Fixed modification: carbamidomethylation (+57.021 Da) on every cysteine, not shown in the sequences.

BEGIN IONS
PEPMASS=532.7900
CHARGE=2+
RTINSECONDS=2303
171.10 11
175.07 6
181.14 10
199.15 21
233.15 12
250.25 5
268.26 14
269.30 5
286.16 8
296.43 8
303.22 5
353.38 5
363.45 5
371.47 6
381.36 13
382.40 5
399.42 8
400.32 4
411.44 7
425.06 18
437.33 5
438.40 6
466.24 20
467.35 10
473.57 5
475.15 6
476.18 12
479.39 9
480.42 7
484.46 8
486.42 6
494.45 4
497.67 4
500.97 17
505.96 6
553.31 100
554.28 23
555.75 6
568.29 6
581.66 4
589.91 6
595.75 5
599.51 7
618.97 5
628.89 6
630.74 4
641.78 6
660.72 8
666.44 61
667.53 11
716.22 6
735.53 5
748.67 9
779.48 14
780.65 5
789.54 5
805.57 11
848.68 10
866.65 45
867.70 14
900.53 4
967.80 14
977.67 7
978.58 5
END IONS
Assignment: PTSLLSYQR
Conf.: 99%
Next best: none close
Elemental formula: C47H77N13O15
Monoisotopic mass: 1063.5662 Da
Mass error: -0.7 ppm
Species: Sus scrofa
Measured neutral mass: 1063.565 Da
Peak labels:
- y(4), 553.31
- y(5), 666.44
- y(7), 866.65
- y(4)+i, 554.28
- b(2), 199.15
- y(3), 466.24
- y(6), 779.48
- y(7)+i, 867.70
- b(3)-H2O or y(4)-H2O(2+), 268.26
- y(6)-H2O(2+) or b(4)-H2O, 381.36
- a(2), 171.10
- y(5)+i, 667.53
- b(2)-H2O, 181.14
- y(8)(2+), 484.46
- b(6), 599.51
- y(1), 175.07
- y(2), 303.22
- y(6)+i, 780.65

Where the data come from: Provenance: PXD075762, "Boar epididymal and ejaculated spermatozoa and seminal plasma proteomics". The biological material was derived from Sus scrofa domesticus. Sample conditions: strain: Pietrain; material: epididymal spermatozoa; health: mature fertile; fraction: gel band 19; extract: SDS extraction, SDS-PAGE in-gel tryptic digest. Digestion enzyme: trypsin. For these measurements the instrument was LTQ Orbitrap Velos and fragmentation was done by CID. Expect fragment mass errors of up to 0.5 m/z.